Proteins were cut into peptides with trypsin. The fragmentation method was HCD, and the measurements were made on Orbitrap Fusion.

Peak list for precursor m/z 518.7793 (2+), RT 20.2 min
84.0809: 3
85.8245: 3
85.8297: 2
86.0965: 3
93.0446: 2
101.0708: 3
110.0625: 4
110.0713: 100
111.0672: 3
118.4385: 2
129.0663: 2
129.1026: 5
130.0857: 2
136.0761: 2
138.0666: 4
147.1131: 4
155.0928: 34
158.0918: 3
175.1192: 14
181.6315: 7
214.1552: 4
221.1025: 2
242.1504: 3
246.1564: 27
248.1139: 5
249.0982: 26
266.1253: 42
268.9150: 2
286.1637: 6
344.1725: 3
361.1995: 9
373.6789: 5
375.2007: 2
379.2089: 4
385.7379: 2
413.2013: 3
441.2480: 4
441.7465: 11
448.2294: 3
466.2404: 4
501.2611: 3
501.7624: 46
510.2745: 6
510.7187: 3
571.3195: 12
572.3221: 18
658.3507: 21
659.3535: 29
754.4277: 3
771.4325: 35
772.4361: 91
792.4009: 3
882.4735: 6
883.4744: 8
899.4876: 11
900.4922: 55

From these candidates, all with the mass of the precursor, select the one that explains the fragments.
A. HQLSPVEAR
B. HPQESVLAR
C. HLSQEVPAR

Final answer: A, HQLSPVEAR.

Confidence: confident, 99%
Peak identities:
86.0965: imm. L/I
101.0708: imm. Q
110.0713: imm. H
158.0918: y_1-NH3
175.1192: y_1
214.1552: QL-CO internal
242.1504: QL internal
246.1564: y_2
248.1139: b_2-H2O
249.0982: b_2-NH3
266.1253: b_2
286.1637: y_5²⁺
361.1995: b_3-H2O
375.2007: y_3
379.2089: b_3
413.2013: SPVE internal
441.2480: y_8-H2O²⁺
448.2294: b_4-H2O
466.2404: b_4
571.3195: y_5
658.3507: y_6
771.4325: y_7
882.4735: y_8-NH3
899.4876: y_8